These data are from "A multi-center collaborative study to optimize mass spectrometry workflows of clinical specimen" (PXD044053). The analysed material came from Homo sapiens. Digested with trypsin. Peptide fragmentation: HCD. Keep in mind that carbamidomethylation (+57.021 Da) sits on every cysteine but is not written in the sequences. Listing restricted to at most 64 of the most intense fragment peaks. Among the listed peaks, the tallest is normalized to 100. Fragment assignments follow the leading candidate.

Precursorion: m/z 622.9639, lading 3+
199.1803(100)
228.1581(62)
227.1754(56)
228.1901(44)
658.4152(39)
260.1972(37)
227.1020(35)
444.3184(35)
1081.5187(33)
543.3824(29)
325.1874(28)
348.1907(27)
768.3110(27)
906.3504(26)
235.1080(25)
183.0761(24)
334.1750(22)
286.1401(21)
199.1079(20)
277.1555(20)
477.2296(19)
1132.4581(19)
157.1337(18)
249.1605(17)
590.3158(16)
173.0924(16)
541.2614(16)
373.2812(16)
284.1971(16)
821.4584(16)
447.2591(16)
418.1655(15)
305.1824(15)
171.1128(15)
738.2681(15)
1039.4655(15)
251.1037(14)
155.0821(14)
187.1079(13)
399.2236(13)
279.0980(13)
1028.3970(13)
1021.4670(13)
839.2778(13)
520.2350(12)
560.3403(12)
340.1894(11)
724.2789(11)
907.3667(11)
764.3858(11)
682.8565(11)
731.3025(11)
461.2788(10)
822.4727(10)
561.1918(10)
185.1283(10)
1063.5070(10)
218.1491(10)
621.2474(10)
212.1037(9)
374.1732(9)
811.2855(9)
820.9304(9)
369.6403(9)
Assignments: y6 = 658.4152, y2 = 260.1972, y4 = 444.3184, y5 = 543.3824, b7 = 768.3110, b2-H2O = 183.0761, a2 = 173.0924, y3 = 373.2812, b9-H2O = 1028.3970, b6 = 621.2474
Sequences that fit:
1) EAGIPEFYDYDVALIK with an aluminium ion in place of three protons (+23.958 Da) (unlocalised) - low
Precursor neutral mass: 1865.870 Da